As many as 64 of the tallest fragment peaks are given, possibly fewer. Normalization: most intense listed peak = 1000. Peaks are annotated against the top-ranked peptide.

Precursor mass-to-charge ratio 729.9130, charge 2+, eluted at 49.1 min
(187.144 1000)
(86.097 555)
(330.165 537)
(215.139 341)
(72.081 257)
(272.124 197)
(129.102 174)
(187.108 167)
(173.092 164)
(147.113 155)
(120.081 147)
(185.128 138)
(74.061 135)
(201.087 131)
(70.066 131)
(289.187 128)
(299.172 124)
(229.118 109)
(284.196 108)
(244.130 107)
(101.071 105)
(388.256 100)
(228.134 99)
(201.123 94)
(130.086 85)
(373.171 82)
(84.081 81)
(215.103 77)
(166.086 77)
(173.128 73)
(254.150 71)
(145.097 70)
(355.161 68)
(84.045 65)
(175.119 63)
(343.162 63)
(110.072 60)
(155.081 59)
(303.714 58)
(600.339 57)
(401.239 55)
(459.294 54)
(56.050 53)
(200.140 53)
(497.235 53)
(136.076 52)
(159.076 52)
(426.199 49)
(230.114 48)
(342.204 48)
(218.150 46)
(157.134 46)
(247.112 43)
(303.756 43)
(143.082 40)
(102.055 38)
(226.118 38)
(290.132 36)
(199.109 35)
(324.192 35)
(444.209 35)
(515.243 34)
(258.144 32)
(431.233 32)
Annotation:
ion	m/z
Imm-V	72.081
a1	74.061
Imm-K-17	84.081
Imm-L/I	86.097
y1-18	129.102
y1-17	130.086
int. AA	143.082
y1	147.113
int. LA-28	157.134
int. GT	159.076
int. LA	185.128
int. DV-28	187.108
a2	187.144
y2-18	200.140
y2-17	201.123
int. DV	215.103
b2	215.139
y2	218.150
int. SGV-18	226.118
int. ID	229.118
int. SGV	244.130
int. VGT	258.144
int. DVG	272.124
int. VLA	284.196
y3	289.187
b3	330.165
int. DVGT	373.171
y4	388.256
y5	459.294
Peptide call: TIDVGTGSGVLAVAAK
P(correct): 0.90
Mods: none
Molecular formula: C63H111N17O22
Calculated mass: 1457.8090 Da
Precursor mass error: +1.7 ppm
Explained intensity: 68%
Backbone bonds with an ion: 7 of 15
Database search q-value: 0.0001
Source protein: Ribosomal protein L11 methyltransferase (prmA, A0ABM9MSK4)
Precursor neutral mass: 1457.811 Da
Residues the ladder does not order: T1-I2, V4-L11

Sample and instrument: Species sampled: Fructobacillus tropaeoli. Sample details: strain: CRL 2034; material: cell-free extract; medium: MRSf; time: 24 h growth; extract: size-exclusion chromatography selenium peak fraction, trypsin digest. Digestion enzyme: trypsin. Acquisition: HCD on Q Exactive HF.